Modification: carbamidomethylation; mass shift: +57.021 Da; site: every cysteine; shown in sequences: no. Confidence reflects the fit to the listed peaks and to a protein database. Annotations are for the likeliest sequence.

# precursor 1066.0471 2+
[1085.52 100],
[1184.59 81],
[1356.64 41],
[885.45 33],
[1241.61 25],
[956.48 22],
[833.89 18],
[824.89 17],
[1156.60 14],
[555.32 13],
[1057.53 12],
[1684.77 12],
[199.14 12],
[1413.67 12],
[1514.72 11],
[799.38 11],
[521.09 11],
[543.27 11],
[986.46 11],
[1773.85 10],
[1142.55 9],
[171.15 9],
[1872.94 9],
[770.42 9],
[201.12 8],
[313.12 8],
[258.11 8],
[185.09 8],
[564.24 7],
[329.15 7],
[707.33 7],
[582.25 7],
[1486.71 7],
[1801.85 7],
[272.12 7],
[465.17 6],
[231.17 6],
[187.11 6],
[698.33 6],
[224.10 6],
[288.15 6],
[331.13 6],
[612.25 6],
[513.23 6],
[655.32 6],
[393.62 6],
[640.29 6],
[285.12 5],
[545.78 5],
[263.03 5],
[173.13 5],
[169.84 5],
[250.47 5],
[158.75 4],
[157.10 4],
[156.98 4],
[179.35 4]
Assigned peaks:
y2: 231.17
b5: 555.32
b7: 770.42
b8: 885.45
b9: 956.48
b10: 1085.52
b10²⁺: 543.27
b11: 1184.59
b12: 1241.61
b13: 1356.64
b14: 1413.67
b14²⁺: 707.33
b15: 1514.72
b18: 1801.85
b14-H2O²⁺: 698.33
b16-H2O²⁺: 799.38
b17-H2O: 1684.77
a2: 187.11
a11: 1156.60
a15: 1486.71
a18: 1773.85
parent-NH3²⁺: 1057.53
VG internal: 157.10
VV-CO internal: 171.15
VV internal: 199.14
VGD internal: 272.12
TSV internal: 288.15
SQD-H2O internal: 313.12
VGDG internal: 329.15
SQD internal: 331.13
First choice: VDIARSQDAEVGDGTTSVVVL
Assignment confidence: 99%
Chemical formula: C89H151N25O35
Mass error: -0.4 ppm
Share of listed intensity explained: 72%
Cleavages seen: 12 of 20
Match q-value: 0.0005
Species: Caenorhabditis elegans
Observed mass: 2130.080 Da
Cleavage: one end was not made by the enzyme
Order taken from the database: V1-R5, S6-Q7, T16-V18, V20-L21

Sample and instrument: The analysed material came from Caenorhabditis elegans. Experimental condition: strain: syp-4::ha(ie29); gfp::cosa-1(meIs8); genotype: HA-tagged SYP-4, GFP-tagged COSA-1; material: meiotic nuclei from germline; time: young adult (48 hours after L1); medium: peptone-enriched nematode growth medium with E. coli OP50; treatment: bait: anti-HA antibody (SYP-4::HA); extract: anti-HA immunoprecipitation, in-gel digestion. Peptides were produced with chymotrypsin as the protease.